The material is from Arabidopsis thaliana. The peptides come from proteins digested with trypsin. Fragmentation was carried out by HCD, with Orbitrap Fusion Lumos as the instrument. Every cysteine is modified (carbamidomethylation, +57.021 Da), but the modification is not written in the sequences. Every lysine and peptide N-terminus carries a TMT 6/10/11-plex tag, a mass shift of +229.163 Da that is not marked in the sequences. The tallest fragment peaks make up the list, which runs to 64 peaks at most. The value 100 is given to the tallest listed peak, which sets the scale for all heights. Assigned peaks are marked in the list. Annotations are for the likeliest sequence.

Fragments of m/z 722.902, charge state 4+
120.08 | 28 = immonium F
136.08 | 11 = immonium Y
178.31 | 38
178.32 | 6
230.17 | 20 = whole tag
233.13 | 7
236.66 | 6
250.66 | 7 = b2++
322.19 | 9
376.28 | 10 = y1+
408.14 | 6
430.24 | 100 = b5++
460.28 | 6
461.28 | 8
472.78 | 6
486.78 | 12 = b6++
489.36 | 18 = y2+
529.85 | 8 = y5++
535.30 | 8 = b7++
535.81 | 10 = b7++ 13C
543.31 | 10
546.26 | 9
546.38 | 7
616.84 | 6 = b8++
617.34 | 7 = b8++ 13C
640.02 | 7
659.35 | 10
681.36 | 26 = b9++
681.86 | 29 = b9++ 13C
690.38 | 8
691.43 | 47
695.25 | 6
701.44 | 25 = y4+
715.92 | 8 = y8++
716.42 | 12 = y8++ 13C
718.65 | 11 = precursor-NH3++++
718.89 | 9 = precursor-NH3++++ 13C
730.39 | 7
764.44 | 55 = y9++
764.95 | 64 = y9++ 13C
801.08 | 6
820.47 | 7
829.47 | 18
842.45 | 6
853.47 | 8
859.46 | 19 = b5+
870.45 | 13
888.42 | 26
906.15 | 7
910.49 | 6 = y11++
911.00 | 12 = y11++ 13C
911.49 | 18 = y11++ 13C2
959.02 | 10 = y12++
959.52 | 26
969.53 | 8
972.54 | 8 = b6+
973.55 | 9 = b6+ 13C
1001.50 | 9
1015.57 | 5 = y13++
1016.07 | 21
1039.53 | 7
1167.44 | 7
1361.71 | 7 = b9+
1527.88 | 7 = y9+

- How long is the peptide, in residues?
  Residue count: 18.

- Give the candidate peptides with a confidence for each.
  RNPFDLPYEPNEEKPDLK - confident

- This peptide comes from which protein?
  Uncharacterized protein (AXX17_At5g17630, A0A178UIN7), residues 455 to 472 (shared; other genes: 4).

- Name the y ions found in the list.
  y1, y2, y4, y5, y8, y9, y11, y12 and y13.